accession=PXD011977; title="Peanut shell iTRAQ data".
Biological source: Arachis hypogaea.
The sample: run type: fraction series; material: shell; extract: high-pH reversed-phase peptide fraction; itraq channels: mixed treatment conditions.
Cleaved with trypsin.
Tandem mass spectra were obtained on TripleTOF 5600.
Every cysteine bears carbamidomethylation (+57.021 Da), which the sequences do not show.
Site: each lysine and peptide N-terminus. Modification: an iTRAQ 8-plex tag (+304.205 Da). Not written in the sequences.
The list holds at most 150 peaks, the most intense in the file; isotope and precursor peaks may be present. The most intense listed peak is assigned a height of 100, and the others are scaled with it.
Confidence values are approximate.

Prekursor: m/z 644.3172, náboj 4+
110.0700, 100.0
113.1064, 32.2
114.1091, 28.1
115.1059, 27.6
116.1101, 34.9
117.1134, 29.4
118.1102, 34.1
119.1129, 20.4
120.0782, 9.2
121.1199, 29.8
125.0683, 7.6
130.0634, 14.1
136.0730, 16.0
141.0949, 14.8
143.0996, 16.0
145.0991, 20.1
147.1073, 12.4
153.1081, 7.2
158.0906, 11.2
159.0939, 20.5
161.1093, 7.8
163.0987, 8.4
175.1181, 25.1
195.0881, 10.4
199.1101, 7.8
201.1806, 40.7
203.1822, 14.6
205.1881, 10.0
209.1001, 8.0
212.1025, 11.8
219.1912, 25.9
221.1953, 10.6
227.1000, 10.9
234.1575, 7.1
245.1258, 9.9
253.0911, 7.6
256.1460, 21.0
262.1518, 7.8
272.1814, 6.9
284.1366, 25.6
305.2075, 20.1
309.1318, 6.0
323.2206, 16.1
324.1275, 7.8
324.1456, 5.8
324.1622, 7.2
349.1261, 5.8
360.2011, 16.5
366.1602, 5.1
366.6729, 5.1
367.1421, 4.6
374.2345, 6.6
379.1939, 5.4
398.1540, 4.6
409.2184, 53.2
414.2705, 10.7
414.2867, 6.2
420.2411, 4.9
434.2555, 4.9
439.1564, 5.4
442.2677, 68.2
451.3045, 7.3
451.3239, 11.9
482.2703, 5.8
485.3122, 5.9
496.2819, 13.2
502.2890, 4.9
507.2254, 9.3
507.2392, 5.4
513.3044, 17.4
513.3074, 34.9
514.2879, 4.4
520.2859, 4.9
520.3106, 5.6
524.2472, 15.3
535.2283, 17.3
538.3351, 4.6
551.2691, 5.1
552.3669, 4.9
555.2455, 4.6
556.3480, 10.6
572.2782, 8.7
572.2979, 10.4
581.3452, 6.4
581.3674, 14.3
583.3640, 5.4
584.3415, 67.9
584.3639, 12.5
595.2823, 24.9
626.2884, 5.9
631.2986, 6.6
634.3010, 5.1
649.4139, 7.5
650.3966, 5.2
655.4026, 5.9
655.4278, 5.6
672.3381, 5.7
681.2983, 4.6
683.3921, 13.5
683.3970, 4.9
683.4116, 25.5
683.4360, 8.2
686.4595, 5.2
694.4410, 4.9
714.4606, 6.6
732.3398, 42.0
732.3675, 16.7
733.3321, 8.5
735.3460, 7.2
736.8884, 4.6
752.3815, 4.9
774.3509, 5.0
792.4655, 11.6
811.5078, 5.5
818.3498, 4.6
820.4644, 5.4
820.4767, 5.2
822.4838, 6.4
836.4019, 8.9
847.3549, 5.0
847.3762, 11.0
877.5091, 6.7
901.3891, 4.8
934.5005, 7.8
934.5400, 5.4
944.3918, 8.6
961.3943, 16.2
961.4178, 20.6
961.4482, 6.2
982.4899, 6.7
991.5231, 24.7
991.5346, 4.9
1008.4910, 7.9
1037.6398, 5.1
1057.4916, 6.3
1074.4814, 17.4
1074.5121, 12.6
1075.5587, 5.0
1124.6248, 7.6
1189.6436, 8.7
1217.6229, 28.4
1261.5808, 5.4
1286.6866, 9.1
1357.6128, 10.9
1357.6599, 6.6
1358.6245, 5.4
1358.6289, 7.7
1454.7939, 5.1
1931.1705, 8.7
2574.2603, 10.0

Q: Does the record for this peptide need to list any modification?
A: No, none.

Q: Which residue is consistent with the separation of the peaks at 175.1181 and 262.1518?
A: The gap comes to 87.0337. The residue that fits is serine (S), residue mass 87.0320.

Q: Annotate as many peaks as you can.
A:
175.12 y_1 +R
262.15 y_2 +S
409.22 y_3 +F
524.25 y_4 +D
595.28 y_5 +A
732.34 y_6 +H
366.67 y_6++
847.38 y_7 +D
961.42 y_8 +N
1074.48 y_9 +L
1357.61 y_11 +PW
631.30 y_17+++
442.27 b_1 +H
513.31 b_2 +A
584.34 b_3 +A
683.41 b_4 +V
820.48 b_5 +H
877.51 b_6 +G
934.50 b_7 +G
991.52 b_8 +G
496.28 b_8++
1217.62 b_10 +PE
158.09 y_1-NH3
245.13 y_2-NH3
507.23 y_4-NH3
944.39 y_8-NH3
1074.51 b_18-H2O++
414.27 a_1
485.31 a_2
556.35 a_3
2574.26 precursor
195.09 HG internal
212.10 GGP internal
227.10 PE internal
253.09 DH internal
256.15 PW-CO internal
284.14 PW internal
309.13 HGGG internal
324.13 DHA internal
439.16 DHAD internal
626.29 PWLND internal
110.07 immonium H
159.09 immonium W
113.11 reporter
114.11 reporter
115.11 reporter
116.11 reporter
117.11 reporter
118.11 reporter
119.11 reporter
121.12 reporter
1358.62 y_11 M+1

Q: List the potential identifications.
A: HAAVHGGGPEPWLNDHADFSR (prob. 0.99)

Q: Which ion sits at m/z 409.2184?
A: What appears at m/z 409.2184 is y_3, namely the last 3 residues (FSR), charge 1+.